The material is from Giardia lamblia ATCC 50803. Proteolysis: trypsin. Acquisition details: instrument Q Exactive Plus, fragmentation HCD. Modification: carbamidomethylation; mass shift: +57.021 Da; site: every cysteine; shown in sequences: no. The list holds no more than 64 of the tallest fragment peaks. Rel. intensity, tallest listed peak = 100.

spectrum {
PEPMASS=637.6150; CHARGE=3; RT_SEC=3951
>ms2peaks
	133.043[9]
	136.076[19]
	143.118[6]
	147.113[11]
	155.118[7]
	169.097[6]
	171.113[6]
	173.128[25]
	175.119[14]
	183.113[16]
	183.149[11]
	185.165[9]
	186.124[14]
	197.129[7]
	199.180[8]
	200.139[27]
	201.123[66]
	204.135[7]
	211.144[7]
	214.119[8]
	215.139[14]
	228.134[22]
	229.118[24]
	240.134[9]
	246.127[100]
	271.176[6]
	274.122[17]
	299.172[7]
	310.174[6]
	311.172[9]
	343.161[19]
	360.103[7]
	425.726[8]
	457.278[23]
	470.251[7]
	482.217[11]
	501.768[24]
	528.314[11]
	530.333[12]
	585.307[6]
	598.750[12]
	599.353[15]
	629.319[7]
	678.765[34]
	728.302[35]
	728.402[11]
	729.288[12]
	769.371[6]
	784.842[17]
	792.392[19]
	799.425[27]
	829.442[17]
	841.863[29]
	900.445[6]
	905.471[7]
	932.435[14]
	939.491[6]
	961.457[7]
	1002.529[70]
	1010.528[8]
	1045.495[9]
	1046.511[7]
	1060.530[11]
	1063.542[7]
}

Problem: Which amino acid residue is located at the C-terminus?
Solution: That is arginine (R).

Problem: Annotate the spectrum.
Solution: 175.119 y1 | 482.217 y3 | 598.750 y9^2 | 678.765 y10^2 | 728.302 y11^2 | 784.842 y12^2 | 841.863 y13^2 | 229.118 b2 | 343.161 b3 | 201.123 a2 | 133.043 C(cam) immonium

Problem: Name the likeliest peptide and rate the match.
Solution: DLNLVCGPCREDFCR (confidence 99%)
Looks chimeric with: CIPITCIVDGK, charge 2, m/z 638.33; its peaks: 147.113 y1 | 204.135 y2 | 274.122 b2 | 585.307 b5 | 792.392 y7 | 905.471 y8 | 1002.529 y9